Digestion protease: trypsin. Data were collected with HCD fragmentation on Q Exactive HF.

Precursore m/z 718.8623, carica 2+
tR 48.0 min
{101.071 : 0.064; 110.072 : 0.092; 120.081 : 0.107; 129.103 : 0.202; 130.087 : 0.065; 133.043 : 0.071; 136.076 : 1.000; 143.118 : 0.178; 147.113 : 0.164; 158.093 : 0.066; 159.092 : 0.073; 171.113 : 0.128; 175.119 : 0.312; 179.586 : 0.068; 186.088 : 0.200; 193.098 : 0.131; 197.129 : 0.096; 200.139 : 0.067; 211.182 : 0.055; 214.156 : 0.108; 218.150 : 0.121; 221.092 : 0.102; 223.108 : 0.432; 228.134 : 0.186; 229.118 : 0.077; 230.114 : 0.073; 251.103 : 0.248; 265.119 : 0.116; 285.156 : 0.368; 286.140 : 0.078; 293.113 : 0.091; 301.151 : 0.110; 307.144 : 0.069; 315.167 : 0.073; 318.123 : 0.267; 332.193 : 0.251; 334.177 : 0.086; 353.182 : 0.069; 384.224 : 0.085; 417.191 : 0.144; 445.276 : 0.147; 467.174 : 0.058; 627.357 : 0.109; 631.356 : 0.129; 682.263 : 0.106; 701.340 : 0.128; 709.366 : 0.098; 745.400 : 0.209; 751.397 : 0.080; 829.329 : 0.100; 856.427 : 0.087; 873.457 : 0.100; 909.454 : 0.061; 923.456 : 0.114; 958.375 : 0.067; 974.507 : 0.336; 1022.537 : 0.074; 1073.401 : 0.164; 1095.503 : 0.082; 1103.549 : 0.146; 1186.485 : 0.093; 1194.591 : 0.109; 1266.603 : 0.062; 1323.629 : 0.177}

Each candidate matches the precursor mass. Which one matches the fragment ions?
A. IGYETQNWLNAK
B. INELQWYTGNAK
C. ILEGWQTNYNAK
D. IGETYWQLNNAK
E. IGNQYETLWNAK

Which one? A, IGYETQNWLNAK.

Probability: 99%
Labelled peaks: imm(Y) = 136.076, y8 = 974.507, y3 = 332.193, y6 = 745.400, y1-H2O = 129.103, a2 = 143.118, y11 = 1323.629, y1 = 147.113, y4 = 445.276, y9 = 1103.549, y5 = 631.356, b2 = 171.113, y2 = 218.150, y7 = 873.457, y7-NH3 = 856.427, b3 = 334.177, imm(W) = 159.092, y3-NH3 = 315.167, y2-H2O = 200.139, y1-NH3 = 130.087, imm(Q) = 101.071, y10 = 1266.603